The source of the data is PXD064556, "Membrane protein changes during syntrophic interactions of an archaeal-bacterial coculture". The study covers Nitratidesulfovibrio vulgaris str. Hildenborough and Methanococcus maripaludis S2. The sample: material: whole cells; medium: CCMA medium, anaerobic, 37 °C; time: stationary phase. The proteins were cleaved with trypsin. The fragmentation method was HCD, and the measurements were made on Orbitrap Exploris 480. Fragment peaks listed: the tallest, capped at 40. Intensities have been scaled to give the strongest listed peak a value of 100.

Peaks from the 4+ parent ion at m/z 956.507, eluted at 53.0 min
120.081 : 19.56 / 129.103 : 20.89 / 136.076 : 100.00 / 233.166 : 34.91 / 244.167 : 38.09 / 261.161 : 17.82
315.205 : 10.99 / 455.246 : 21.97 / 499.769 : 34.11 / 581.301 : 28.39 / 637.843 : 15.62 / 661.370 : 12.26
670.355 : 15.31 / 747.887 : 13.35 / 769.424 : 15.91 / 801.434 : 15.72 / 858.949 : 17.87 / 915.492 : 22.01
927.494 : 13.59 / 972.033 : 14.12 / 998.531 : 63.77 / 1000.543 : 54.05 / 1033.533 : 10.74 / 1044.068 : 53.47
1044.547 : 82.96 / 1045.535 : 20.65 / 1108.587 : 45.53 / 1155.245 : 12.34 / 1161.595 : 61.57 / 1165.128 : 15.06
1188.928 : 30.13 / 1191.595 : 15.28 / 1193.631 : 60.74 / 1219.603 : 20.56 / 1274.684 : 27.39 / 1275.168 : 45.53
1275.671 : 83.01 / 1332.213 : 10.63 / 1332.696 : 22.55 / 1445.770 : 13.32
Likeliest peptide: KAQDGGIVSAAYIYGLESGLLDGVIIADKEDGFAAAPK (0.99)
Modifications: none
Monoisotopic mass: 3821.9727 Da
Explained intensity: 82%
Cleavages seen: 22 of 37
Protein's organism: Methanococcus maripaludis
Measured neutral mass: 3821.999 Da
Assigned peaks: 120.081: imm F; 129.103: y1-H2O; 136.076: imm Y; 244.167: y2; 315.205: y3; 455.246: b10-H2O++; 499.769: b11++; 581.301: b12++; 637.843: b13++; 661.370: y7; 670.355: b7; 747.887: b15++; 769.424: b8; 801.434: y16++; 858.949: y17++; 915.492: y18++; 927.494: b10; 972.033: y19++; 998.531: b11; 1000.543: y20++; 1033.533: y10; 1044.068: y21++; 1108.587: y22++; 1161.595: b12; 1165.128: y23++; 1193.631: y24++; 1219.603: y12; 1274.684: b13; 1275.168: y25++; 1275.671: y25++ M+1; 1332.696: y13; 1445.770: y14